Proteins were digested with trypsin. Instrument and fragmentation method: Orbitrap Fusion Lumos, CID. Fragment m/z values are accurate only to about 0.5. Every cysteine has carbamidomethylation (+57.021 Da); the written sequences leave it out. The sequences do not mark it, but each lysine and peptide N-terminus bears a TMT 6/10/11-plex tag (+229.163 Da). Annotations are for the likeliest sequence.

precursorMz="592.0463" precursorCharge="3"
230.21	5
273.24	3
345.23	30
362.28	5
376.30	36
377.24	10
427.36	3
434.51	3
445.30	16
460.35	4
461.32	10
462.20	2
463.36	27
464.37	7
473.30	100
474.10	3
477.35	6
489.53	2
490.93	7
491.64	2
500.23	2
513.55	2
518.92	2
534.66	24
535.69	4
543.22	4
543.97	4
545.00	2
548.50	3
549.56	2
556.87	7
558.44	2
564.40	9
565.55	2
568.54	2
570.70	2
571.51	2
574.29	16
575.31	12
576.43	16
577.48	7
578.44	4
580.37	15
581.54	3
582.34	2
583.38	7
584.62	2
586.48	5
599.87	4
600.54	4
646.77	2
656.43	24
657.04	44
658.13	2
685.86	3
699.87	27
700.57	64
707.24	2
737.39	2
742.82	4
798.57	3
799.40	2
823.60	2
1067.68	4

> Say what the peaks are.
[(376.30, "y1"), (345.23, "y4²⁺"), (699.87, "b11²⁺"), (463.36, "y2"), (534.66, "b8-H2O²⁺"), (656.43, "b10²⁺"), (576.43, "y3"), (445.30, "y6²⁺ or y2-H2O"), (377.24, "y1 iso1"), (577.48, "y3 iso1"), (464.37, "y2 iso1"), (1067.68, "b8-H2O"), (599.87, "b9²⁺"), (798.57, "b5"), (273.24, "a1"), (558.44, "y3-H2O")]

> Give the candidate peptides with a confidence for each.
ALVWVSLSLLSK
Confidence: very high
Could also be: -

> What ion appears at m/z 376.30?
m/z 376.30 is y1: the last residue (K), charge 1+.

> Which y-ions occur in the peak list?
y1, y2, y3 and y4.

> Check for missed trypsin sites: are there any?
Missed cleavages: none.